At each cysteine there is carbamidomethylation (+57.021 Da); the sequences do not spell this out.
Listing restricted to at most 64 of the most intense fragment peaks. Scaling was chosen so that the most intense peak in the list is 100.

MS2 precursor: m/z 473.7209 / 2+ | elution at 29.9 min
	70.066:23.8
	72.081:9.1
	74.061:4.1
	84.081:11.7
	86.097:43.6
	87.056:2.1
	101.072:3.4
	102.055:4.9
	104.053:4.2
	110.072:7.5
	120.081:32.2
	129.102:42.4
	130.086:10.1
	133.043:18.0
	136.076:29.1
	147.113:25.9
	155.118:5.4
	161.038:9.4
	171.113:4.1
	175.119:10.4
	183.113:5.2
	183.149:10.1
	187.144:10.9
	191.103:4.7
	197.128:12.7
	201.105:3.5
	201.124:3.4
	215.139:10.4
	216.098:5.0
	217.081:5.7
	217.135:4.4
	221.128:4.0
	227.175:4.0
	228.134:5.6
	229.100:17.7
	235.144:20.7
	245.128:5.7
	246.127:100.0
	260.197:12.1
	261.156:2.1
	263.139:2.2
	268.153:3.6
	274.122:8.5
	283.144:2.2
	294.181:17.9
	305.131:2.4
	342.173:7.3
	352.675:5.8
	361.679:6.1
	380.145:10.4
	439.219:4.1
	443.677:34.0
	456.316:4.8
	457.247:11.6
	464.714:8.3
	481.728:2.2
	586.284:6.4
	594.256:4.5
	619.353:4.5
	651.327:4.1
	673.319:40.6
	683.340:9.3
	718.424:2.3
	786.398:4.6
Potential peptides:
* CLAYYEK [0.85]
Theoretical neutral mass: 945.4266 Da
Backbone bonds with an ion: 4 of 6
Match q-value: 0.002
Protein: Aminopeptidase (PSYICH_LOCUS12343, A0A9P0GDV7)
Location: 266-272
Protein's organism: Psylliodes chrysocephalus
Observed mass: 945.427 Da
Peaks accounted for:
imm K-NH3 84.081
imm L/I 86.097
imm E 102.055
y1-H2O 129.102
y1-NH3 130.086
a1 133.043
imm Y 136.076
y1 147.113
a2 246.127
b2 274.122
y3 439.219
precursor-H2O(2+) 464.714
y5 673.319
y6 786.398

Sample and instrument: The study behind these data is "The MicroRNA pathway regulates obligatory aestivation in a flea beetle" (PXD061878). Source species: Psylliodes chrysocephalus. Experimental condition: material: whole body, adult females (pool of 4). Proteolysis was carried out with trypsin. Mass spectrometer: Q Exactive. Fragmentation method: HCD.